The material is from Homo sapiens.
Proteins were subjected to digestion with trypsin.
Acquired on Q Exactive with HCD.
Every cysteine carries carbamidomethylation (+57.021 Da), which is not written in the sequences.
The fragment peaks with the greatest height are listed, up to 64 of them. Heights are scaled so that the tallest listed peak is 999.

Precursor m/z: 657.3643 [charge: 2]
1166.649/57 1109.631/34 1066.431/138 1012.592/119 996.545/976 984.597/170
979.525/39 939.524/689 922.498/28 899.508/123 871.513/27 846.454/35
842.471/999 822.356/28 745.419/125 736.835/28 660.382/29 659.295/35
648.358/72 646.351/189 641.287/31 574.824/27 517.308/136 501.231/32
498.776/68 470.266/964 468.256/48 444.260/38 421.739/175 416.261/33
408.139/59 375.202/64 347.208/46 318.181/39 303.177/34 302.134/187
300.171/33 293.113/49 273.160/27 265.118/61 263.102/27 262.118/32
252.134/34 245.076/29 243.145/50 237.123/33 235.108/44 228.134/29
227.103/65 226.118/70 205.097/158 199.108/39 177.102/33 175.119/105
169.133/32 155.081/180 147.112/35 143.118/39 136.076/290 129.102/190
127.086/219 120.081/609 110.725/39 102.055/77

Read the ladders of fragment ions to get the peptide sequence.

The uncharged mass of the precursor at m/z 657.3643 (2+) is 1312.714 Da.

From the C-terminus, the y series, with water plus one proton (19.018) as its origin:
y1 175.119: +156.101 = R
y2 303.177: +128.058 = Q
y3 416.261: +113.084 = L/I
y4 517.308: +101.047 = T
y5 646.351: +129.043 = E
y6 745.419: +99.068 = V
y7 842.471: +97.052 = P
y8 939.524: +97.053 = P
y9 996.545: +57.021 = G
y10 1109.631: +113.086 = L/I
y11 1166.649: +57.018 = G
How far from the last y ion to MH+? 147.07 = F

Reading the b ions from the N-terminus, with a proton (1.007) as the start:
b2 205.097: +204.090 = a gap that fits F + G (order open)
b3 318.181: +113.084 = L/I
b4 375.202: +57.021 = G

matched_peptide = FGIGPPVETIQR; calculated_mass = 1312.714 Da. Note that the steps do not separate L from I.

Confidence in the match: confident, 99%
Peak annotations: 102.055 = Imm-E | 120.081 = Imm-F | 127.086 = GP-CO internal | 155.081 = GP internal | 175.119 = y1 | 177.102 = a2 | 205.097 = b2 | 228.134 = GIG internal | 252.134 = GPP internal | 300.171 = b3-H2O | 303.177 = y2 | 318.181 = b3 | 347.208 = a4 | 375.202 = b4 | 416.261 = y3 | 421.739 = y7^2 | 470.266 = y8^2 | 498.776 = y9^2 | 517.308 = y4 | 574.824 = y11-H2O^2 | 646.351 = y5 | 648.358 = prec-H2O^2 | 745.419 = y6 | 842.471 = y7 | 922.498 = y8-NH3 | 939.524 = y8 | 979.525 = y9-NH3 | 996.545 = y9 | 1109.631 = y10 | 1166.649 = y11